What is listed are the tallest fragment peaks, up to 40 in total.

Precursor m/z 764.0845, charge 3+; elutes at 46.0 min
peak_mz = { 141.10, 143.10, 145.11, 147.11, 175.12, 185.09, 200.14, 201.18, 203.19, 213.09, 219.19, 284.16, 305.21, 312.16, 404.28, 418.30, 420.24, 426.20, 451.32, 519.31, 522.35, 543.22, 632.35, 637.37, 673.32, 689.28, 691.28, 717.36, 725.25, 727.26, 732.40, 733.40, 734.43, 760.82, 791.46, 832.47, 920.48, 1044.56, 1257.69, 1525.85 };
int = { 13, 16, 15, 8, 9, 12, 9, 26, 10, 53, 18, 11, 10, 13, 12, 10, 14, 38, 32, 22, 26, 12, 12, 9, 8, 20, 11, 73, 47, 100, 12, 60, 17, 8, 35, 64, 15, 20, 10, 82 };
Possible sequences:
1. [+304.2054]-VDVDVPDVNIEGPDAK[+304.2054] (99%)
Formula: C86[13C]14H164N24[15N]2O34
Monoisotopic mass: 2289.2314 Da
Precursor error: +0.1 ppm
Explained intensity: 34%
Bond coverage: 11 of 15
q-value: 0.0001
From protein: Neuroblast differentiation-associated protein AHNAK (AHNAK, Q09666)
Observed mass: 2289.232 Da
Order taken from the database: V3-D4, P6-D7, V8-I10
Peak labels:
whole tag 305.21
internal-DVP 312.16
b1 404.28
y1 451.32
b2 519.31
y2 522.35
y3 637.37
b4 733.40
y4 734.43
y5 791.46
b5 832.47
y6 920.48
b7 1044.56

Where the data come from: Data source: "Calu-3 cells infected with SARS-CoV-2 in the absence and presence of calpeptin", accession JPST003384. Sample from Homo sapiens. Experimental condition: strain: Calu-3; material: cells. The protease here was trypsin. Spectra from TripleTOF 5600.